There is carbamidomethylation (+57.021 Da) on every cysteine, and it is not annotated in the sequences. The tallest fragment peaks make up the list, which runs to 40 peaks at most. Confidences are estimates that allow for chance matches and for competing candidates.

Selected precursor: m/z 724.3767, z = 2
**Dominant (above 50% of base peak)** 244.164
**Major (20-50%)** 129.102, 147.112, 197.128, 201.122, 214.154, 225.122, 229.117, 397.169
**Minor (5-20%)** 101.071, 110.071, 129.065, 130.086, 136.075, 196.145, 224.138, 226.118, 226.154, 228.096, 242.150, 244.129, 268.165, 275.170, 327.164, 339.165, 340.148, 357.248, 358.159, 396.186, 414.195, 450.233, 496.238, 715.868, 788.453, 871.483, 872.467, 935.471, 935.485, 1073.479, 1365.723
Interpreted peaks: 147.112 y(1), 244.164 y(2), 357.248 y(3), 788.453 y(8), 935.485 y(9), 242.150 b(2), 414.195 b(4), 129.102 y(1)-H2O, 130.086 y(1)-NH3, 226.154 y(2)-H2O, 871.483 y(9)-CH4SO, 224.138 b(2)-H2O, 225.122 b(2)-NH3, 339.165 b(3)-H2O, 340.148 b(3)-NH3, 396.186 b(4)-H2O, 397.169 b(4)-NH3, 496.238 b(5)-NH3, 1073.479 b(11)-H2O, 101.071 a(1), 214.154 a(2), 715.868 precursor-NH3^2, 201.122 internal LD-CO, 226.118 internal ATA-H2O, 229.117 internal LD, 244.129 internal ATA
Leading candidate: QLDGVM[Oxidation]STATALPK
P(correct): 0.99
Modifications: oxidation on M6 | Calculated monoisotopic mass: 1446.7388 Da | Precursor mass error: +0.0 ppm | Residues the ladder does not order: Q1-L2, D3-G4, S7-A11

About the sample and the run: Peptides were generated by digestion with trypsin. The peptides were measured on Q Exactive. Note that fragments of known charge are reported as if singly charged.